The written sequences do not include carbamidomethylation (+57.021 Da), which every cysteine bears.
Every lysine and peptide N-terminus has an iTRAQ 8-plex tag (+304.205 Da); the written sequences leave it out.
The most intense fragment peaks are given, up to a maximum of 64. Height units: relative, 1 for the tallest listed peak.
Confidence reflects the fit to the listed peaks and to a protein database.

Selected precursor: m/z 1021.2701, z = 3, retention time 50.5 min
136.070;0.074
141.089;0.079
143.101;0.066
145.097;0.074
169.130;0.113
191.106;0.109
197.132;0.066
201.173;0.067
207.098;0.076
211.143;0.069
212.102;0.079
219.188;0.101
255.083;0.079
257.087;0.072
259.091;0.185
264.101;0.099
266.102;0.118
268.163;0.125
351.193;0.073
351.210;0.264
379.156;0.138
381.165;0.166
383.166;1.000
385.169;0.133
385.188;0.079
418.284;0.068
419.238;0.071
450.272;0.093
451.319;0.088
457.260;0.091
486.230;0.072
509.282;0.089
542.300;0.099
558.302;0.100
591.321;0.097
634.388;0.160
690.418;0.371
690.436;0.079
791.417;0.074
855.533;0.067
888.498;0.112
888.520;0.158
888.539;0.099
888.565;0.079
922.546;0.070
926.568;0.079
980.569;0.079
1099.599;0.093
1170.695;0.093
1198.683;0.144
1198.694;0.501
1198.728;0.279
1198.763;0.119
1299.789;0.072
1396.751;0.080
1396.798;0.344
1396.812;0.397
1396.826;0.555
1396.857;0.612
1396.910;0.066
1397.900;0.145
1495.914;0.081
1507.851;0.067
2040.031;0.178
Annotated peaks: 457.26 (y4), 558.30 (y5), 690.42 (b4), 888.52 (b6), 1099.60 (b8), 1170.70 (a9), 1198.68 (b9), 1396.80 (y13)
Peptide call: TANVPTPNVPVATVPPLYAALLTPQGR, 90%
Modifications: only the fixed ones
Elemental formula: C133[13C]7H229N36[15N]O39
Calculated monoisotopic mass: 3060.7279 Da
Precursor mass error: +19.8 ppm
Matched intensity: 14%
Protein's organism: Arachis hypogaea

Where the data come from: The material is from Arachis hypogaea. Proteolysis was carried out with trypsin. Data were collected on TripleTOF 5600.